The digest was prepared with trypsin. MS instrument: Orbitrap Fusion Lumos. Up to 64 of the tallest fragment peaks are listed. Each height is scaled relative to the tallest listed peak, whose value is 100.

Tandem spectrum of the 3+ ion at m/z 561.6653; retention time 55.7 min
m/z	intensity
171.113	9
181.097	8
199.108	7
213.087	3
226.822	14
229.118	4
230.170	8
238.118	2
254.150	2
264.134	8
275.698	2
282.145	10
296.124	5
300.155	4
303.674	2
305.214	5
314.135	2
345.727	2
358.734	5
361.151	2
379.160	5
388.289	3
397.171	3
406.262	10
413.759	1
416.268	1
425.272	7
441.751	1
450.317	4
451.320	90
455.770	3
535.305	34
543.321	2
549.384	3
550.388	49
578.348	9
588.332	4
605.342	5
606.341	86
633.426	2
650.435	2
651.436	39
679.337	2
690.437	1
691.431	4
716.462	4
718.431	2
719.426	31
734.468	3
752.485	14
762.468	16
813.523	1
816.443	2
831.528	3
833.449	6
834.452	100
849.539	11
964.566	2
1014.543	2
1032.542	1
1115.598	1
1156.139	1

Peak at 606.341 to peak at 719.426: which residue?
A residue mass of 113.084, that of leucine or isoleucine (L/I), matches the observed gap of 113.085.

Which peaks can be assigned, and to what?
451.320 (y(1)); 550.388 (y(2)); 275.698 (y(2)(2+)); 651.436 (y(3)); 752.485 (y(4)); 849.539 (y(5)); 425.272 (y(5)(2+)); 964.566 (y(6)); 406.262 (b(1)); 535.305 (b(2)); 606.341 (b(3)); 719.426 (b(4)); 834.452 (b(5)); 633.426 (y(3)-18); 734.468 (y(4)-18); 831.528 (y(5)-18); 416.268 (y(5)-18(2+)); 588.332 (b(3)-18); 816.443 (b(5)-18); 1014.543 (b(7)-18); 1115.598 (b(8)-18); 578.348 (a(3)); 691.431 (a(4)); 171.113 (int(PT-28)); 181.097 (int(PT-18)); 199.108 (int(PT)); 213.087 (int(DP)); 229.118 (int(ID)); 296.124 (int(DPT-18)); 300.155 (int(AID)); 314.135 (int(DPT)); 305.214 (tag ion)

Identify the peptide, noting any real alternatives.
(tmtpro)-TEAIDPTTVK(tmtpro) [almost certain]

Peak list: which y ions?
y1, y2, y3, y4, y5 and y6.

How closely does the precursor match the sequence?
Computed m/z 561.6655, giving -0.4 ppm error.